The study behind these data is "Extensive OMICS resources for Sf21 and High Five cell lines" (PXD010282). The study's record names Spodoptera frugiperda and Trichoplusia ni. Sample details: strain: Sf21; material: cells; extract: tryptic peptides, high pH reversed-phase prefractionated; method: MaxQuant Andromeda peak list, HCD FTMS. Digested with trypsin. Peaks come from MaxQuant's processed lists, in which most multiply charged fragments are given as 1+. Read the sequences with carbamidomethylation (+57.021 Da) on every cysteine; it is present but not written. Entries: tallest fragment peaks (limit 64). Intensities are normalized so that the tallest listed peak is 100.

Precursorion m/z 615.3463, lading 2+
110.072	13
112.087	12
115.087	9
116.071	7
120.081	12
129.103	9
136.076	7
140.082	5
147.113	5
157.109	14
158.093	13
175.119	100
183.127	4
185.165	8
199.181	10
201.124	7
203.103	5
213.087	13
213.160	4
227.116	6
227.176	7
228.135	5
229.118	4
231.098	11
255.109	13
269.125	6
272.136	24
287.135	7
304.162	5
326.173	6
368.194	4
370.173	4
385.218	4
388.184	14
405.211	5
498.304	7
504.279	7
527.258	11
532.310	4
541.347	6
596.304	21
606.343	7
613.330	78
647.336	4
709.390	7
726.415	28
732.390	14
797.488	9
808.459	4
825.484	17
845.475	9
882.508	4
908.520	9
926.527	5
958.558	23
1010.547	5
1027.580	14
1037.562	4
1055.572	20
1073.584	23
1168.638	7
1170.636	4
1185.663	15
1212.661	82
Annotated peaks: 175.12: y1 | 304.16: y2 | 405.21: y3 | 504.28: y4 | 732.39: y6 | 845.48: y7 | 958.56: y8 | 1073.58: y9 | 272.14: b2 | 385.22: b3 | 498.30: b4 | 613.33: b5 | 726.42: b6 | 825.48: b7 | 926.53: b8 | 1055.57: b9 | 157.11: y1-H2O | 158.09: y1-NH3 | 287.14: y2-NH3 | 388.18: y3-NH3 | 255.11: b2-NH3 | 368.19: b3-NH3 | 596.30: b5-NH3 | 709.39: b6-NH3 | 808.46: b7-NH3 | 908.52: b8-H2O | 1037.56: b9-H2O | 797.49: a7 | 1027.58: a9 | 606.34: p-H2O^2+ | 185.17: internal IV-CO | 199.18: internal LI-CO | 201.12: internal VT | 203.10: internal TE-CO | 213.09: internal TE-H2O | 213.16: internal IV | 227.18: internal LI | 229.12: internal DL | 231.10: internal TE | 112.09: Imm-R-NH3
Candidate: RDLIDIVTER (prob. 99%)
Monoisotopic mass: 1228.6776 Da | Protein: Proteasome inhibitor PI31 subunit (LOC118282034, A0A2H1WYP4) | Protein positions: 138-147 | Organism: Spodoptera frugiperda | Neutral mass: 1228.678 Da | Order not shown by the fragments: none